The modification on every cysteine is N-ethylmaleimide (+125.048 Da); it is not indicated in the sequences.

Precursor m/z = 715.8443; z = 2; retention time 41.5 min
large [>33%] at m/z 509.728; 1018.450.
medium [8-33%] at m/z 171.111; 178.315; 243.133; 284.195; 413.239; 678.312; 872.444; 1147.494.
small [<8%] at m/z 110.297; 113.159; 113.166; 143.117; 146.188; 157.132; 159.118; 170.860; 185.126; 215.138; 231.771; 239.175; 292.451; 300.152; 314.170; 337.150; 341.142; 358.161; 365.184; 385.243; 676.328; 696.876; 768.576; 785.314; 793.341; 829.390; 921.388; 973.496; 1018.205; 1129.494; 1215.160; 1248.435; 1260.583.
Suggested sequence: VALEPQDPSEMSK, very high, 99%
Formula: C60H99N15O23S
Error: -1.3 ppm
Bond coverage: 7 of 12
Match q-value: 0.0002
Observed mass: 1429.674 Da
Matched peaks:
1018.450	y9
509.728	y9^2+
678.312	y6
171.111	b2
284.195	b3
243.133	internal LE
413.239	b4
1147.494	y10
385.243	a4
314.170	internal ALE
793.341	y7
143.117	a2
215.138	internal LE-28
1129.494	y10-18
1260.583	y11
365.184	y3
921.388	y8
341.142	internal PQD
185.126	internal AL
157.132	internal AL-28

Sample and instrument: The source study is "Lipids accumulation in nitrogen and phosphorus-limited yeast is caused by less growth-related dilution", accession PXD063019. Organisms in this study: Yarrowia lipolytica and Rhodotorula toruloides. Sample details: strain: IFO0880; material: cells; method: label-free data-dependent acquisition, Orbitrap Fusion Lumos. Enzymatic digestion was performed using trypsin. Fragmented using HCD.